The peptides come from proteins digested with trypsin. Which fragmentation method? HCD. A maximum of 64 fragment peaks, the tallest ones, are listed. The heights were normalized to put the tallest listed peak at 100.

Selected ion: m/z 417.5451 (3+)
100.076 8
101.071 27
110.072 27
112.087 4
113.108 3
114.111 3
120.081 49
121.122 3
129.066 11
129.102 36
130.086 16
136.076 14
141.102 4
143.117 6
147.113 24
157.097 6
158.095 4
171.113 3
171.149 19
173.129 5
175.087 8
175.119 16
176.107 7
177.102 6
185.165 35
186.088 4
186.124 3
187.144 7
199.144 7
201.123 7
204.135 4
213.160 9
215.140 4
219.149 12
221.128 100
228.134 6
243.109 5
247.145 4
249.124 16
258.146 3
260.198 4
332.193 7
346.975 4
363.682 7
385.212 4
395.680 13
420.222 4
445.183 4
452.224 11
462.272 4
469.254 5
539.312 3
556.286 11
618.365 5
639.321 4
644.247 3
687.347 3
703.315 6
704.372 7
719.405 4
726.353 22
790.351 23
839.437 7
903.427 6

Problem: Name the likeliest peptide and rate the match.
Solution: TFVLSM[Oxidation]SHGQK, probability 99%

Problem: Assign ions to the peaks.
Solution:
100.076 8 ?
101.071 27 imm. Q
110.072 27 imm. H
112.087 4 ?
113.108 3 ?
114.111 3 ?
120.081 49 imm. F
121.122 3 ?
129.066 11 ?
129.102 36 y1-18
130.086 16 y1-17
136.076 14 ?
141.102 4 ?
143.117 6 ?
147.113 24 y1
157.097 6 ?
158.095 4 ?
171.113 3 ?
171.149 19 ?
173.129 5 int. LS-28
175.087 8 ?
175.119 16 ?
176.107 7 ?
177.102 6 ?
185.165 35 int. VL-28
186.088 4 int. GQ
186.124 3 ?
187.144 7 ?
199.144 7 ?
201.123 7 int. LS
204.135 4 ?
213.160 9 int. VL
215.140 4 ?
219.149 12 int. FV-28
221.128 100 a2
228.134 6 ?
243.109 5 ?
247.145 4 int. FV
249.124 16 b2
258.146 3 y2-17
260.198 4 ?
332.193 7 y3
346.975 4 ?
363.682 7 y7-64^2
385.212 4 ?
395.680 13 y7^2
420.222 4 y8-64^2
445.183 4 ?
452.224 11 y8^2
462.272 4 ?
469.254 5 y4
539.312 3 ?
556.286 11 y5
618.365 5 ?
639.321 4 y6-64
644.247 3 ?
687.347 3 ?
703.315 6 y6
704.372 7 ?
719.405 4 ?
726.353 22 y7-64
790.351 23 y7
839.437 7 y8-64
903.427 6 y8

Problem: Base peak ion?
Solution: m/z 221.128: a2, the first 2 residues (TF), charge 1+, minus CO.